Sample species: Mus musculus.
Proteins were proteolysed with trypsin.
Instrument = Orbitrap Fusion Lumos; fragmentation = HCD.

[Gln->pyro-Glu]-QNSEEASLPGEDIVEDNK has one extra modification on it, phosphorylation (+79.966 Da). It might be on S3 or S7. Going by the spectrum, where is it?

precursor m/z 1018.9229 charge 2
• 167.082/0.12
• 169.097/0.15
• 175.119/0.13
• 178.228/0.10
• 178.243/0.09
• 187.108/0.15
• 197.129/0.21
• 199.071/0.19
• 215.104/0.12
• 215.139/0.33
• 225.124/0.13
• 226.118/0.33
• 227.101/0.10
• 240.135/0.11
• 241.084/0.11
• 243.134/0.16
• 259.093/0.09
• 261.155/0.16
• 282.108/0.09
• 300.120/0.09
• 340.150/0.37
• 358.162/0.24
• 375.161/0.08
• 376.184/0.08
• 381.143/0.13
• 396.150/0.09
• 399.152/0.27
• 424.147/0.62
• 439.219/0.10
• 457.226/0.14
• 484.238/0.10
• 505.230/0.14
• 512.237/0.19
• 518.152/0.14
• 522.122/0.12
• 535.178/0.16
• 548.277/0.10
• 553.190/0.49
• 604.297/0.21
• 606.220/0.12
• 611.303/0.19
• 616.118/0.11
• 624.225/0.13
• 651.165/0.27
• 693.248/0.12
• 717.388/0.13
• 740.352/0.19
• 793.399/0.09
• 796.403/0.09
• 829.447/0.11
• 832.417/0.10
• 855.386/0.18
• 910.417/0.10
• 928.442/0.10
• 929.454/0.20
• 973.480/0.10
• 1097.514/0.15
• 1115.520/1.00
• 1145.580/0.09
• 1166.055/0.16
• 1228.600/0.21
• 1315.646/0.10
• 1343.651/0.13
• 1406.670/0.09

The modification is placed on S3, which gives [Gln->pyro-Glu]-QNS[Phospho]EEASLPGEDIVEDNK. b4 at 522.122, b5 at 651.165 and y12 at 1315.646: consistent with S3, not with S7.

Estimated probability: 0.99
Peaks accounted for:
y10: 1115.520
b4-H3PO4: 424.147
b5-H3PO4: 553.190
int(EDI-H2O): 340.150
int(PGED): 399.152
b5: 651.165
int(EDI): 358.162
y11: 1228.600
y5: 604.297
int(PGEDIV): 611.303
int(PGEDI): 512.237
y2: 261.155
y10-H2O: 1097.514
y4: 505.230
y6: 717.388
b6-H3PO4: 624.225
b4: 522.122
y7: 832.417
y12: 1315.646
y3: 376.184